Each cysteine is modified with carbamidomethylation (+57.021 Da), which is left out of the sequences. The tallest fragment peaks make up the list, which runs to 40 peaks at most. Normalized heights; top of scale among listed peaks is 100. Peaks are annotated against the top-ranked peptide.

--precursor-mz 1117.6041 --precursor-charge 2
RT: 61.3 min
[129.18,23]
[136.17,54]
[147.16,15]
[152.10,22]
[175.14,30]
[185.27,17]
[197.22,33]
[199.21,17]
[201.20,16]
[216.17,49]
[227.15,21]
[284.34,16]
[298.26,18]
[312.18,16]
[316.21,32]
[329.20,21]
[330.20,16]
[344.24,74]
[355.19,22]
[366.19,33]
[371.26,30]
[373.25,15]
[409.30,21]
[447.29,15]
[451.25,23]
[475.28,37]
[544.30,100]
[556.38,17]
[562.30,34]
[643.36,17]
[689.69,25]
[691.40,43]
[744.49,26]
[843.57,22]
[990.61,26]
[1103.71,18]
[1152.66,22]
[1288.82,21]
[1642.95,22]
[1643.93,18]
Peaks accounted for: y1 at 175.14, y3 at 373.25, y7 at 744.49, y8 at 843.57, y9 at 990.61, y10 at 1103.71, y12 at 1288.82, y15 at 1642.95, b2 at 201.20, b3 at 316.21, y5-NH3 at 556.38, b3-H2O at 298.26, a4 at 451.25, Y immonium at 136.17, y15 13C at 1643.93
Rank 1: ISDYLPEQGQLFVGNSLVVR (0.90)
Modifications: none
Molecular formula: C101H160N26O31
Calculated monoisotopic mass: 2233.1743 Da
Precursor error: +8.7 ppm
Bonds covered: 10 of 19
Source protein: 2-succinyl-5-enolpyruvyl-6-hydroxy-3-cyclohexene-1-carboxylate synthase (menD, Q8XDX8)
Residues: 376-395

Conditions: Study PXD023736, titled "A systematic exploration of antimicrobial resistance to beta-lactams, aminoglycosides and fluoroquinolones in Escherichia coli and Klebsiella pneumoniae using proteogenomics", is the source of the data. Sample origin: Escherichia coli. Recorded for this sample: material: cell pellet; medium: Mueller-Hinton II broth; time: overnight culture. Protease used: trypsin. Acquisition details: instrument Orbitrap Fusion Lumos, fragmentation HCD. MS2 resolution: low (0.5 m/z tolerance).